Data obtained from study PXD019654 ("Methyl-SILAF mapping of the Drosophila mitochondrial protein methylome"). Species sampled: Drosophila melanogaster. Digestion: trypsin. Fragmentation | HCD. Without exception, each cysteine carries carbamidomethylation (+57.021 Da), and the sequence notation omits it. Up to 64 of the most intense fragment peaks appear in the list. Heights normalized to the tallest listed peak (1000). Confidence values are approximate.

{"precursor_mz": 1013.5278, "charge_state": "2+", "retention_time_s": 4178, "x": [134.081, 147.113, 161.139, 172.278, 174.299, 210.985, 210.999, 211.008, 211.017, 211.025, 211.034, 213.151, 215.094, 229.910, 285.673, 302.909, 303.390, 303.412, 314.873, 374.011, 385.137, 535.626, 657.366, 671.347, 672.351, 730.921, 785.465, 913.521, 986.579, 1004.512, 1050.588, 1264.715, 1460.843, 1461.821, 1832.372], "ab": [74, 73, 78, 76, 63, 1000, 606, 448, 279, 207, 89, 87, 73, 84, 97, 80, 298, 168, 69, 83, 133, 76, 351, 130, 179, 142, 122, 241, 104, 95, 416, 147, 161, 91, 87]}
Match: EGTDYPVTIHGAKPGQTVR [very likely]
Mods: none
Elemental formula: C88H140N26O29
Calculated monoisotopic mass: 2025.0280 Da
Bonds covered: 6 of 18
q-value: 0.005
Protein: L-2-hydroxyglutarate dehydrogenase, mitochondrial (L2HGDH, Q9VJ28)
Position in protein: 221-239
Precursor neutral mass: 2025.041 Da
Residues the ladder does not order: E1-Y5, P6-V7, T8-I9, G11-A12, P14-R19
Peaks accounted for: {"657.366": "y6", "785.465": "y7 +K", "913.521": "y9 +GA", "1050.588": "y10 +H", "1264.715": "y12 +TI", "1460.843": "y14 +PV", "730.921": "y14^2", "385.137": "b4-18", "1004.512": "p-18^2"}